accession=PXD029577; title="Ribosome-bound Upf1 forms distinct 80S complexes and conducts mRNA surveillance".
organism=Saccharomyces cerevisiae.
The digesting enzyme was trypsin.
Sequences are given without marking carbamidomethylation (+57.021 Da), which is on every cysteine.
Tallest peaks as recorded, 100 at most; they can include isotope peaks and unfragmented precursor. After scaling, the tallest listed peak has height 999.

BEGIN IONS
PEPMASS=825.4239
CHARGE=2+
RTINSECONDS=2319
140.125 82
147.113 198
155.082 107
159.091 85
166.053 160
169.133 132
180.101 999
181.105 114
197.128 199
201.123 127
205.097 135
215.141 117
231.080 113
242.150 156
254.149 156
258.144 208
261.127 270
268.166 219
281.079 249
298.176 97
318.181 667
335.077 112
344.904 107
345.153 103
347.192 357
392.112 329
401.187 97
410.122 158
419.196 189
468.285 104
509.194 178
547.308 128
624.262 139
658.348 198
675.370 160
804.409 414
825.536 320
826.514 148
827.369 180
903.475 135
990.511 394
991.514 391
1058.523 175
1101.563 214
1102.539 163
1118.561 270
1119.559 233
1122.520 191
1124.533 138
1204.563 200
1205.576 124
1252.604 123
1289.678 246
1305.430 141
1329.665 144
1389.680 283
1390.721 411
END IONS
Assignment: LM(ox)TGLQSVEQSIAEK, secure, 99%
PTMs: oxidation on M2 | Chemical formula: C69H120N18O26S | Error: -0.6 ppm | Share of listed intensity explained: 32% | Protein match: Ribosome biogenesis protein BMS1 (BMS1, Q08965) | Precursor neutral mass: 1648.833 Da | Residues the ladder does not order: L1-M2, T3-G4, S11-I12, A13-E14
Annotation:
  147.113 y1+
  197.128 b2-CH4SO+
  258.144 y2-H2O+
  261.127 b2+
  298.176 b3-CH4SO+
  347.192 y3+
  401.187 b4-H2O+
  419.196 b4+
  468.285 b5-CH4SO+
  547.308 y5+
  675.370 y6+
  804.409 y7+
  903.475 y8+
  990.511 y9+
  991.514 y9+ iso1
  1118.561 y10+
  1119.559 y10+ iso1